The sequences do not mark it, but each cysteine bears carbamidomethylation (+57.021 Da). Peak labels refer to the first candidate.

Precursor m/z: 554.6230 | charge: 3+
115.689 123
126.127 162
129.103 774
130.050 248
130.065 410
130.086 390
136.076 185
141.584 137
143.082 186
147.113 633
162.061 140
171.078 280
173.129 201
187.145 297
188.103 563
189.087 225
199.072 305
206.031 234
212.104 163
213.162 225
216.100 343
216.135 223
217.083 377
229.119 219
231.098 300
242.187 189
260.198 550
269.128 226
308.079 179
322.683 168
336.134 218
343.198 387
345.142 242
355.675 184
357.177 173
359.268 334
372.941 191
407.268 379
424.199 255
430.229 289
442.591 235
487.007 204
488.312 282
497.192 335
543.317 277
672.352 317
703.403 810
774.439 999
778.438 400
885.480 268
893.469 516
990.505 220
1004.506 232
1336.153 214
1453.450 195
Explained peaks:
  147.113 y_1 +K
  260.198 y_2 +L
  359.268 y_3 +V
  488.312 y_4 +E
  703.403 y_6 +SQ
  774.439 y_7 +A
  990.505 y_9 +SE
  216.135 b_2 +SK
  430.229 b_4 +VD
  543.317 b_5 +L
  672.352 b_6 +E
  129.103 y_1-H2O
  130.086 y_1-NH3
  242.187 y_2-H2O
  343.198 y_6-H2O++
  885.480 y_8-H2O
  345.142 int(SQE)
  357.177 int(QEV)
Sequence: SKVDLESEASQEVLK
Conf.: firm, 99%
Could also be: none
Calculated monoisotopic mass: 1660.8519 Da
Precursor mass error: -2.9 ppm
Neutral mass: 1660.847 Da

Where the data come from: Sample origin: Arabidopsis thaliana. Sample details: genotype: PRR9:PRR9-GFP transgenic; material: seedlings; treatment: blue light 40 µmol m-2 s-1; time: 5 h blue light from ZT0 (ZT5); medium: MS medium with 3% sucrose; extract: GFP-Trap immunoprecipitation of PRR9-GFP, on-bead trypsin digest. Enzyme used for proteolysis: trypsin. Fragmentation by HCD; spectra measured on Orbitrap Fusion Lumos.